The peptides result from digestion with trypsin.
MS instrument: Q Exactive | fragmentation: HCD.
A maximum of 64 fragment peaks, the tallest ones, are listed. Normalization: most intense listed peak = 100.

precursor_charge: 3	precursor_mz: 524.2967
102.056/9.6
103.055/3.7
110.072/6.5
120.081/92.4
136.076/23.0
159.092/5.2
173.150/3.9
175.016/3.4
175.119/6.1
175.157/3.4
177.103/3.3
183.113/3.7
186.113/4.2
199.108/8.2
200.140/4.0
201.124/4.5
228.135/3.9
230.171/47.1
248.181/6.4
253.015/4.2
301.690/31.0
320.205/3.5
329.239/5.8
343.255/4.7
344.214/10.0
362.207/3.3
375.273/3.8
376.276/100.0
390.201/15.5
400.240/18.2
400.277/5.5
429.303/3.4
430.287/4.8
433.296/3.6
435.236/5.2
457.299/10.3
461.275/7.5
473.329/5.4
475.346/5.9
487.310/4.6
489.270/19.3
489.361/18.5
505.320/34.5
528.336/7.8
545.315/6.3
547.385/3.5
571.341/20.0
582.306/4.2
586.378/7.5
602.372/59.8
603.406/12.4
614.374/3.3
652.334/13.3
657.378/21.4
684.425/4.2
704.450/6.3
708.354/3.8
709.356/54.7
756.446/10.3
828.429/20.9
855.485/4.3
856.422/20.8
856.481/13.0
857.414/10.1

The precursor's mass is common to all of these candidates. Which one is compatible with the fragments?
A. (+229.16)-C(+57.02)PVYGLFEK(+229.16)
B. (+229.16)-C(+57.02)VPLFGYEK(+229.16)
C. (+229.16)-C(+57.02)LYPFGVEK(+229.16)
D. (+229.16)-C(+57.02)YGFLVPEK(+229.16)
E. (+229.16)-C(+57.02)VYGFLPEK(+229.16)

Answer E: (+229.16)-C(+57.02)VYGFLPEK(+229.16). In terms of matched b and y ions, the counts are 3 for A, 4 for B, 3 for C, 5 for D and 9 for E.

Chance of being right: 99%
Matched peaks:
mz,ion
376.28,y1
505.32,y2
602.37,y3
301.69,y3 2+
390.20,b1
489.27,b2
652.33,b3
709.36,b4
856.42,b5
487.31,y2-H2O
362.21,a1
461.28,a2
828.43,a5
102.06,imm E
120.08,imm F
136.08,imm Y
230.17,intact tag